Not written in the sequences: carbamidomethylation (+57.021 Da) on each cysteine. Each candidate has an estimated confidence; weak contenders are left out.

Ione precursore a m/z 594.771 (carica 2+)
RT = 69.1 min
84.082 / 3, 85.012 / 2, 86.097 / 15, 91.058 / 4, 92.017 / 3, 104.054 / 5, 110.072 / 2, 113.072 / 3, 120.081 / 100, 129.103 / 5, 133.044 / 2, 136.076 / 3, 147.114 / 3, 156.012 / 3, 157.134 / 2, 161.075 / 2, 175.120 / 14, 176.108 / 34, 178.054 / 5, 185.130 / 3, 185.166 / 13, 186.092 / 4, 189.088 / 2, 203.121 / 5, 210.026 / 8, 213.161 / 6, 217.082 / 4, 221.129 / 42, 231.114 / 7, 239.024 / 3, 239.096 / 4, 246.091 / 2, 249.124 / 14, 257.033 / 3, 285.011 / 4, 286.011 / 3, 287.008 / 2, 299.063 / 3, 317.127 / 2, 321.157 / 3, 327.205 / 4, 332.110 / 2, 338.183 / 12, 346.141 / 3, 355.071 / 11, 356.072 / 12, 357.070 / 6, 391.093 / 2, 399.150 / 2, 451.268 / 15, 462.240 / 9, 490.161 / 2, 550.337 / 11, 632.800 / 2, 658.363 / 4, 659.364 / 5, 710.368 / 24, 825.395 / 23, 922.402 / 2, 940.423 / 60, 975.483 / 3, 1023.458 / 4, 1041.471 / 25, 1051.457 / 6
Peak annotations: 86.097: Imm-L/I, 120.081: Imm-F, 133.044: Imm-C(cam), 136.076: Imm-Y, 175.120: y1, 185.166: int. VI-CO, 189.088: int. TD-CO, 213.161: int. VI, 217.082: int. TD, 221.129: a2, 231.114: b2-H2O, 249.124: b2, 321.157: y2-NH3, 332.110: int. TDD, 338.183: y2, 346.141: b3-H2O, 391.093: int. DDC, 451.268: y3, 490.161: int. DDCV, 550.337: y4, 710.368: y5, 825.395: y6, 940.423: y7, 1023.458: y8-H2O, 1041.471: y8
Ranking:
1. FTDDCVIYR 99%
Bond coverage: 8 of 8; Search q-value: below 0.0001; Order not fixed by the main ion series: none

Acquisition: The proteins had been digested by trypsin. Instrument = Q Exactive.